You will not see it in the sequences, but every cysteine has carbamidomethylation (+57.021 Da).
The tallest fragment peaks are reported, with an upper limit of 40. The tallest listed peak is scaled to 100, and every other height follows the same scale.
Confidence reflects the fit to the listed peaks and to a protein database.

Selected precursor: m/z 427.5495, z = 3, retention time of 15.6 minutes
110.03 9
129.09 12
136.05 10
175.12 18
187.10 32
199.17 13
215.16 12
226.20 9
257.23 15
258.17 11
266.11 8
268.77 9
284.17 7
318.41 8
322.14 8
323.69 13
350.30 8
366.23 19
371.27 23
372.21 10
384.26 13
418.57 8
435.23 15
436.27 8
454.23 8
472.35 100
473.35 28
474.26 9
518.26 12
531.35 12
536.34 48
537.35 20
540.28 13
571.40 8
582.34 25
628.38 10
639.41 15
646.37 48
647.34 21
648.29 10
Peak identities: y1+ +R (175.12); y2+ +M[Oxidation] (322.14); y3+ +L (435.23); y4+ +T (536.34); y4++ (268.77); y5++ +V (318.41); b2+ +KP (226.20); b4+ +AS (384.26); b5+ +M[Oxidation] (531.35); b5++ (266.11); b6+ +D (646.37); b6++ (323.69); y4-H2O+ (518.26); b4-H2O+ (366.23); b5-H2O++ (257.23); y4+ isotope (537.35); b6+ isotope (647.34)
Likeliest peptide: KPASM[Oxidation]DVTLM[Oxidation]R (prob. 0.99)
Elemental formula: C52H93N15O18S2 | Precursor mass error: +0.2 ppm | Bond coverage: 8 of 10 | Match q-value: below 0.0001 | Source protein: Rhoptry metalloprotease toxolysin TLN1 (TLN1, S8G9G0) | Position in protein: 788-798 | Order not fixed by the main ion series: K1-P2, A3-S4

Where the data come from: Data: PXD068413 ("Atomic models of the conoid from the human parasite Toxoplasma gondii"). Sampled organism(s): Toxoplasma gondii. Digestion was done with trypsin. The peptides were measured on Orbitrap Eclipse. MS2 resolution: low (0.5 m/z tolerance).